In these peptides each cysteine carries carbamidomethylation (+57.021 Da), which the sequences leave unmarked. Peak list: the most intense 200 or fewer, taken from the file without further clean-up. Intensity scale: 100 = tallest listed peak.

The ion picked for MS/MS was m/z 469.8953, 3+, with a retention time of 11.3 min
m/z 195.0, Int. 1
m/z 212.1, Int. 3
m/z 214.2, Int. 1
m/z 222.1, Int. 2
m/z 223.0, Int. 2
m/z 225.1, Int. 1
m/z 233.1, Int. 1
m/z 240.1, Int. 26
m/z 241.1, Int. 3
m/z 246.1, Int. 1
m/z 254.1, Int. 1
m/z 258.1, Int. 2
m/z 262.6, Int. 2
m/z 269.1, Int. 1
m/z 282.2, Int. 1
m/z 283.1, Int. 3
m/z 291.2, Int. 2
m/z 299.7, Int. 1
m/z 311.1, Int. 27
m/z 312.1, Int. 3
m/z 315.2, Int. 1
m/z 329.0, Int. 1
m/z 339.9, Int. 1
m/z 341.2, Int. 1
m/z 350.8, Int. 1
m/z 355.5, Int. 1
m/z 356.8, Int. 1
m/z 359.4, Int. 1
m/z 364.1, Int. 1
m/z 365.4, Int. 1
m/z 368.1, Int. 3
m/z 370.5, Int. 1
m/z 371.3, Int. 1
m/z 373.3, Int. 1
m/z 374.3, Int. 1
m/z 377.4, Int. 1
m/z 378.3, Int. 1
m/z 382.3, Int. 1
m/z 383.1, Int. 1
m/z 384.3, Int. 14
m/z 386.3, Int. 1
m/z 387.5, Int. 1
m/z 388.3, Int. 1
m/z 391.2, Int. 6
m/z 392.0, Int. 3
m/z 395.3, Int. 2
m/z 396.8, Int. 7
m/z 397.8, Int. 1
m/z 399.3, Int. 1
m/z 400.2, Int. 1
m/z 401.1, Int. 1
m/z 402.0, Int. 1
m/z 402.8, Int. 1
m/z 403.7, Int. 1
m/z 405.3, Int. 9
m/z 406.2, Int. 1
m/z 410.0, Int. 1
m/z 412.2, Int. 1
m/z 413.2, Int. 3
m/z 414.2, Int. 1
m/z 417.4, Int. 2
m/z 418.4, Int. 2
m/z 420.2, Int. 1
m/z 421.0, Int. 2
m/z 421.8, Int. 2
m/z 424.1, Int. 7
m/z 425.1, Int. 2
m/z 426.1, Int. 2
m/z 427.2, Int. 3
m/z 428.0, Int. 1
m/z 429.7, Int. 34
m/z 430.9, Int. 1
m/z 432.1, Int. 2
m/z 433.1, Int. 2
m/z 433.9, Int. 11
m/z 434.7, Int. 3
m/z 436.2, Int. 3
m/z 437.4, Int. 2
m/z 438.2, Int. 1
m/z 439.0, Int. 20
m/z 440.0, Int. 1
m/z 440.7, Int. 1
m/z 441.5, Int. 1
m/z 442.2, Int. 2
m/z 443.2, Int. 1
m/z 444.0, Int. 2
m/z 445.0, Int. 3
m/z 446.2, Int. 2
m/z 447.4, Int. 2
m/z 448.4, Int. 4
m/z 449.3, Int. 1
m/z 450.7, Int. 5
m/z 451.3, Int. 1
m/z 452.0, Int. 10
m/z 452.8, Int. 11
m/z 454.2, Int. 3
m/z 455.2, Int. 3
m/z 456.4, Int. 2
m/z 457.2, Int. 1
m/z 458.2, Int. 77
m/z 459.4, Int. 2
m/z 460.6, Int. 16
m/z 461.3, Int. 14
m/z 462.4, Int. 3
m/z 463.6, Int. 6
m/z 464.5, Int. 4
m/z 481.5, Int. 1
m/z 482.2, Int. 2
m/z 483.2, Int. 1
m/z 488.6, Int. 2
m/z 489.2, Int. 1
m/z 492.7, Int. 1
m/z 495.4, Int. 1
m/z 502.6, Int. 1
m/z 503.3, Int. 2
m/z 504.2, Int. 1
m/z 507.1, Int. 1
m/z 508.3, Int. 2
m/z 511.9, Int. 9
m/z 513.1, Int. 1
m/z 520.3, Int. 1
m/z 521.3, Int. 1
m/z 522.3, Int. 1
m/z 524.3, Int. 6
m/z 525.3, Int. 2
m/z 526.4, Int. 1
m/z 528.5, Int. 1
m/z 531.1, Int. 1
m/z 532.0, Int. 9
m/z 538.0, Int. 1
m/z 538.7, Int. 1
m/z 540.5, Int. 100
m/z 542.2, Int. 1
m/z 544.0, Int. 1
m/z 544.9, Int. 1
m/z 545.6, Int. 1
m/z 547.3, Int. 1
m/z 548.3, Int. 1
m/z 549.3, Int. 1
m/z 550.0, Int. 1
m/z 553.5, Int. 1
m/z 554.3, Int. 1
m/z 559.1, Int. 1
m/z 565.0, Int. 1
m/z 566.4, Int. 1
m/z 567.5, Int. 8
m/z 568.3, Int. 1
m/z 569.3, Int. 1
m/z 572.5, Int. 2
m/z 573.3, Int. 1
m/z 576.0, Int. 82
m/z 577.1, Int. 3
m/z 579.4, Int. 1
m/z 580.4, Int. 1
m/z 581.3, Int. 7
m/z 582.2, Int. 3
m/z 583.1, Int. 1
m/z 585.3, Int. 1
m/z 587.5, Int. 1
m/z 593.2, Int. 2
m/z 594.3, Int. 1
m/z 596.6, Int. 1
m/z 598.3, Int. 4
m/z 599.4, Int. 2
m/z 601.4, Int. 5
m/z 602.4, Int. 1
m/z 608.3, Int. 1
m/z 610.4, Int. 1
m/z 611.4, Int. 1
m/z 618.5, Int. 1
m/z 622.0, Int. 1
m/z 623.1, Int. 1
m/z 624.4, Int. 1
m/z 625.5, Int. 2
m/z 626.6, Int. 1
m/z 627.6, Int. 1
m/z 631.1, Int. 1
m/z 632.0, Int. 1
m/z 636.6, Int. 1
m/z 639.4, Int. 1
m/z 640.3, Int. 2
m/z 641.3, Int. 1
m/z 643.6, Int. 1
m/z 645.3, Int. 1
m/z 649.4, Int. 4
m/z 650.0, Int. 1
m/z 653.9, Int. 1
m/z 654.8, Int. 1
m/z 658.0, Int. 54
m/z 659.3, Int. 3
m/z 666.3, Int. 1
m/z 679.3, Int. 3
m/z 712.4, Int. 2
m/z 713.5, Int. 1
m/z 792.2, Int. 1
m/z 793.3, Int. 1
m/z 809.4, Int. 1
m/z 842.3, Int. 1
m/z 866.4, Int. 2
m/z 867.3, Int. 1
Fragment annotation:
b2-H2O 240.1
b3-H2O 311.1
b4-H2O 368.1
y12 3+ 384.3
y8 2+ 405.3
y9 2+ 433.9
y10 2+ 511.9
b5-H2O 524.3
b5-H2O iso1 525.3
y11 2+ 540.5
y12 2+ 576.0
y6 598.3
b13-H2O 2+ 658.0
y9 866.4
y9 iso1 867.3
ID: EQAGRGPNQSHGIG, 99%
Modifications: none | Calculated monoisotopic mass: 1406.6651 Da | Bonds covered: 6 of 13 | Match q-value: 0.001 | Precursor neutral mass: 1406.664 Da | Residues whose order the peaks leave open: E1-Q2, P7-N8, Q9-G14

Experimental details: The sample: run type: standard; material: synthetic tryptic peptide pool. Mass spectrometer Orbitrap Fusion ETD, fragmentation CID. Low-resolution MS/MS; allow 0.5 m/z on fragment masses. These are synthetic peptides, not a digest.